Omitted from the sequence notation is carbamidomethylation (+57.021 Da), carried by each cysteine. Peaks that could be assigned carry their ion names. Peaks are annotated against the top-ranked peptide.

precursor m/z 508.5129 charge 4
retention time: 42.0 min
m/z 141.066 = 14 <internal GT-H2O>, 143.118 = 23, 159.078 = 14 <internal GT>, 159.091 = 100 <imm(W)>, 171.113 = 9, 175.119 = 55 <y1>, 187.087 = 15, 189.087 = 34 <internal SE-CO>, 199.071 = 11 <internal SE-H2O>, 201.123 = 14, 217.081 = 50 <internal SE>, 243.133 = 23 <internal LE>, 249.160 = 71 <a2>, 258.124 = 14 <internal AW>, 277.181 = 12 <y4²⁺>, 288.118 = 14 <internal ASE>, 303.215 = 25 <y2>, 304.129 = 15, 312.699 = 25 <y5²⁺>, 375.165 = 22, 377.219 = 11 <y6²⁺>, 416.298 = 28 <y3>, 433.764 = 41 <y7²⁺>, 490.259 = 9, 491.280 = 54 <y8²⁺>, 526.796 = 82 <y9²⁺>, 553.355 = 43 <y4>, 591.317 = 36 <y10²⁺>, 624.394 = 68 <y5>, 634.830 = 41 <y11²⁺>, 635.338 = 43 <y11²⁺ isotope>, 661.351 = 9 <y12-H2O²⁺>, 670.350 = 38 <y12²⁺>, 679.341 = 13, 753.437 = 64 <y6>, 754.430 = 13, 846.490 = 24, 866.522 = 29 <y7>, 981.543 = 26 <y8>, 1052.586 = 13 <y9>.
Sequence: IYGTAWASEADLEAHLKR
Estimated probability: 99%
Calculated mass: 2030.0221 Da | Explained intensity: 87% | Bonds covered: 12 of 17 | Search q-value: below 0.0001 | From protein: Threonine--tRNA ligase (thrS, B8GZS7) | Position in protein: 223-240 | Observed mass: 2030.022 Da | Stretches of unproven order: I1-W6

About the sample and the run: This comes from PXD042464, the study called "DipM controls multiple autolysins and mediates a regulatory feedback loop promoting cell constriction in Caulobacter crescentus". The sample derives from Caulobacter vibrioides. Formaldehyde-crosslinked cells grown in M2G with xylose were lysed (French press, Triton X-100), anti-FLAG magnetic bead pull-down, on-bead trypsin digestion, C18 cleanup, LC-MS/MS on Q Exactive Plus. Sample details: strain: NA1000 derivative; material: cells; extract: anti-FLAG co-immunoprecipitation after formaldehyde crosslinking. Digested with trypsin. Mass spectrometer: Q Exactive Plus. Fragmentation method: HCD.